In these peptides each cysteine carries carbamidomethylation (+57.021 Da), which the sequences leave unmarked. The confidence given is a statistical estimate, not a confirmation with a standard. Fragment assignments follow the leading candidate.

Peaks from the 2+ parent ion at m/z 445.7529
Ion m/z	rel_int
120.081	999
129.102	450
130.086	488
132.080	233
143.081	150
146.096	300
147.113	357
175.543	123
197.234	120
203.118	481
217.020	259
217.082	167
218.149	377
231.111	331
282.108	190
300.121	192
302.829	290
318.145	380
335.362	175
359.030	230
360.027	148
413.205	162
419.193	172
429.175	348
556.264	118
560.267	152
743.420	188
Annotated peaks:
imm(F) 120.08
y1-H2O 129.10
y1-NH3 130.09
a1 146.10
y1 147.11
a2 203.12
internal SE 217.08
y2 218.15
b2 231.11
b3 318.15
b4-H2O 429.18
b5 560.27
Candidates: {"[+26.0157]-FGSELLAK": 0.85}
Theoretical neutral mass: 889.4909 Da | Precursor error: +0.4 ppm | Explained intensity: 64% | Bonds covered: 5 of 7 | From protein: Small ribosomal subunit protein uS7 (rpsG, B4EYV8) | Location: 18-25 | Taxon: Proteus mirabilis | Precursor neutral mass: 889.491 Da | Order taken from the database: F1-G2, E4-L5

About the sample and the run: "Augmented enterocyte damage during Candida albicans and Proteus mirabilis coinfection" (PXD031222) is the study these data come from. Organisms in this study: Candida albicans and Proteus mirabilis HI4320. Recorded for this sample: strain: HI4320; medium: KBM cell culture medium; treatment: none (unconditioned medium); time: 5 h. The enzyme used for digestion was trypsin. The peptides were measured on Q Exactive HF.